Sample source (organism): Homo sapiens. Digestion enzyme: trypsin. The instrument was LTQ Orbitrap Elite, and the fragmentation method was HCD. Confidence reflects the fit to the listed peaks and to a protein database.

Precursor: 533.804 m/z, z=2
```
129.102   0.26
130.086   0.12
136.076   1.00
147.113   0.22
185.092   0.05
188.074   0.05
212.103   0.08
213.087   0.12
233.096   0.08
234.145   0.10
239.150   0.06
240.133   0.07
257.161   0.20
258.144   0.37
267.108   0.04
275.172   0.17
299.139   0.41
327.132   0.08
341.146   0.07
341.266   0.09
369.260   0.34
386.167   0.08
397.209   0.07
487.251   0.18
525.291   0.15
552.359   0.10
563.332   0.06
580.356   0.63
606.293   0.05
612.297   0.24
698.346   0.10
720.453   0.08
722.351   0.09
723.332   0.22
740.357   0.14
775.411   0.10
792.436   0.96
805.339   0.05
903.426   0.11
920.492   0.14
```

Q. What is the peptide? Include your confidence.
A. RLVPNPDQK - confident

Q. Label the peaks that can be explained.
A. 129.102 [y1-H2O] | 130.086 [y1-NH3] | 147.113 [y1] | 185.092 [PD-CO internal] | 212.103 [PN internal] | 213.087 [PD internal] | 257.161 [y2-H2O] | 258.144 [y2-NH3] | 275.172 [y2] | 327.132 [NPD internal] | 341.146 [PDQ internal] | 341.266 [a3] | 369.260 [b3] | 487.251 [y4] | 525.291 [precursor-NH3^2] | 552.359 [a5] | 563.332 [b5-NH3] | 580.356 [b5] | 698.346 [y6] | 775.411 [b7-NH3] | 792.436 [b7] | 920.492 [b8]

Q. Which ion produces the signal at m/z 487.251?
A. Peak at m/z 487.251, assigned y4: the last 4 residues (PDQK), charge 1+.

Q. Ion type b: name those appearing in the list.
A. b3, b5, b7 and b8.

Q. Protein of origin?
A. Thrombospondin-1 (THBS1, P07996), residues 911 to 919.

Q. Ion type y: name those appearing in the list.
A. y1, y2, y4 and y6.